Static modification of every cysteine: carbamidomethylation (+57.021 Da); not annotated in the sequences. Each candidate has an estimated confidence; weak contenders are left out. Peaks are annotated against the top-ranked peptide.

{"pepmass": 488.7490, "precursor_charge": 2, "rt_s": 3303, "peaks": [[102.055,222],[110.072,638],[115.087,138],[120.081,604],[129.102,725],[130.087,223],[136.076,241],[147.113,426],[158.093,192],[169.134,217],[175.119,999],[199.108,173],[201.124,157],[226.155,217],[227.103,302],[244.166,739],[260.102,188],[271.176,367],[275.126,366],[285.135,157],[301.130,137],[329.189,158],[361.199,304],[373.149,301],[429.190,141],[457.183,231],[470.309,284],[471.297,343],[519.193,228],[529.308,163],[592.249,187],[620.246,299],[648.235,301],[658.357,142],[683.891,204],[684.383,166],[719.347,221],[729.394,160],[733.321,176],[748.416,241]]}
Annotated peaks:
147.11,y1 +K
244.17,y2 +P
329.19,y5^2 +HYL
457.18,b4
620.25,b5 +Y
129.10,y1-H2O
130.09,y1-NH3
226.16,y2-H2O
429.19,a4
592.25,a5
110.07,imm H
120.08,imm F
136.08,imm Y
Proposed sequence: GDFHYLPK [0.99]
Mods: none; Monoisotopic mass: 975.4814 Da; Intensity explained: 41%; Bonds covered: 5 of 7; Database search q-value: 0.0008; Source protein: phosphoenolpyruvate carboxykinase (GTP) (DPMN_174514, A0A9D4E6I1); Location: 36-43; Precursor neutral mass: 975.483 Da; Order not fixed by the main ion series: G1-F3
Probable second peptide in the scan: HHEDEPVPEIRPISAAEERPK (5+, m/z 488.05): b2 275.13, b4 519.19, y4 529.31, b5 648.24, y5 658.36, y6 729.39

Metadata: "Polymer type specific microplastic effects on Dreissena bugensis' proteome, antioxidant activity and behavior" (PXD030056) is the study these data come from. The sample was obtained from Dreissena rostriformis bugensis. Experimental condition: material: digestive gland. Digestion enzyme: trypsin. Recorded on Q Exactive HF-X.